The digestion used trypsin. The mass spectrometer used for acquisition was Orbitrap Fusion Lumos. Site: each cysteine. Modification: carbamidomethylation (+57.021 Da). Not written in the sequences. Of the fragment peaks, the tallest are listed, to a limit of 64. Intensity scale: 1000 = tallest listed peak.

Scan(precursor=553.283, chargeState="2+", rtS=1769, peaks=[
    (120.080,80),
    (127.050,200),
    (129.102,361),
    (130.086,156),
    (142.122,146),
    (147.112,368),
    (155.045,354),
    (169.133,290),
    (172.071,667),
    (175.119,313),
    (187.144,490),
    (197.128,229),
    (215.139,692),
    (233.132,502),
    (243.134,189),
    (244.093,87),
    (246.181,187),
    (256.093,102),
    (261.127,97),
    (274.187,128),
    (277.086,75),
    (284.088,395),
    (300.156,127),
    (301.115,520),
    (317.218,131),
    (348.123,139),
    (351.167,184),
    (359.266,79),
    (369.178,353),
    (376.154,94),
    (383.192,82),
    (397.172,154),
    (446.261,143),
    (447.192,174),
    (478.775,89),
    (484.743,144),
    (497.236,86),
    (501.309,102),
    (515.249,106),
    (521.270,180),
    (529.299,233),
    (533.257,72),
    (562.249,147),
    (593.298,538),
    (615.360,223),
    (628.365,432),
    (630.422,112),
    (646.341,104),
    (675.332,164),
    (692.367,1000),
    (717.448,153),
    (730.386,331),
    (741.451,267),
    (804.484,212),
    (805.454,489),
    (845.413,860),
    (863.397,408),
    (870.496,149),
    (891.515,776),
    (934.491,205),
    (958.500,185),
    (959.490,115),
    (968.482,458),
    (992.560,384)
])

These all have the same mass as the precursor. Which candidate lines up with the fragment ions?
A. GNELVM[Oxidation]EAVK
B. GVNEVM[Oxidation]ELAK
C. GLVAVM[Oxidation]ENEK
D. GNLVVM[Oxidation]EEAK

Answer: A
In terms of matched b and y ions, the counts are 10 for A, 1 for B, 1 for C and 3 for D.

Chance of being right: 0.99
Peak identities: [(692.37, "y6"), (172.07, "b2"), (593.30, "y5"), (301.12, "b3"), (805.45, "y7"), (628.37, "y6-CH4SO"), (284.09, "b3-NH3"), (147.11, "y1"), (129.10, "y1-H2O"), (155.05, "b2-NH3"), (741.45, "y7-CH4SO"), (529.30, "y5-CH4SO"), (934.49, "y8"), (246.18, "y2"), (447.19, "internal-VM[Oxidation]EA"), (675.33, "y6-NH3"), (130.09, "y1-NH3"), (397.17, "b4-NH3"), (870.50, "y8-CH4SO"), (446.26, "y4"), (348.12, "internal-M[Oxidation]EA"), (317.22, "y3"), (300.16, "internal-EAV"), (376.15, "internal-VM[Oxidation]E")]